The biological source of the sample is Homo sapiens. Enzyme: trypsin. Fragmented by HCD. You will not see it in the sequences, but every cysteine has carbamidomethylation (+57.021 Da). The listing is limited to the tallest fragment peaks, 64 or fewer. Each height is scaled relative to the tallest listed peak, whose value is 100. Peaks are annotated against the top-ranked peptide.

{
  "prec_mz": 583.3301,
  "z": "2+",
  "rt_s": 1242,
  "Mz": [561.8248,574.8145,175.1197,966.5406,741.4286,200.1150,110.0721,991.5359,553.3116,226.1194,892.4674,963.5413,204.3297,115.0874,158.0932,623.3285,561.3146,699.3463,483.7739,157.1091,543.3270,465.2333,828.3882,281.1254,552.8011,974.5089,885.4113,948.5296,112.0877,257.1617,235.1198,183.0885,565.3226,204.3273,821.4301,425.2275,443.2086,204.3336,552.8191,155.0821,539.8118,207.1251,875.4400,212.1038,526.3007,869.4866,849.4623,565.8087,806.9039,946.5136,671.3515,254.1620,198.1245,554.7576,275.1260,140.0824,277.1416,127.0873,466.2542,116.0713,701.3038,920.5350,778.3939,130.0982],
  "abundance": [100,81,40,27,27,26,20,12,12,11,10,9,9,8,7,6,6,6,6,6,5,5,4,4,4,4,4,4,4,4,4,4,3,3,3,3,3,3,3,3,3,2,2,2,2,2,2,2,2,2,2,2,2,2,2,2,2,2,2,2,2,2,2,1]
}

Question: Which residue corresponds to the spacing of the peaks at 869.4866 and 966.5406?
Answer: The residue mass of proline (P) is 97.0528, which matches the gap of 97.0540.

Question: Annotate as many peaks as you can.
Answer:
ion	m/z
y1 +R	175.12
y5	543.33
y7 +PT	741.43
y8 +Q	869.49
y9 +P	966.54
y9^2	483.77
b1 +(+43.01)-R	200.12
b3 +PQ	425.23
b5 +PT	623.33
b7 +PT	821.43
b8 +A	892.47
b9 +V	991.54
y1-H2O	157.11
y1-NH3	158.09
y2-NH3	257.16
y5-NH3	526.30
y9-H2O	948.53
b8-NH3	875.44
b9-NH3	974.51
a9	963.54
p-NH3^2	574.81
internal PQ-CO	198.12
internal PQ	226.12
imm. R-NH3	112.09

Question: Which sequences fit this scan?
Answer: {"(+43.01)-RPQPTPTAVR": "99%"}

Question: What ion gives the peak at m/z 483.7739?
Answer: The peak at m/z 483.7739 belongs to y9^2, i.e. the last 9 residues (PQPTPTAVR), charge 2+.

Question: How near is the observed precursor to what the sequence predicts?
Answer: The theoretical m/z is 583.3255, which gives an error of +8.0 ppm.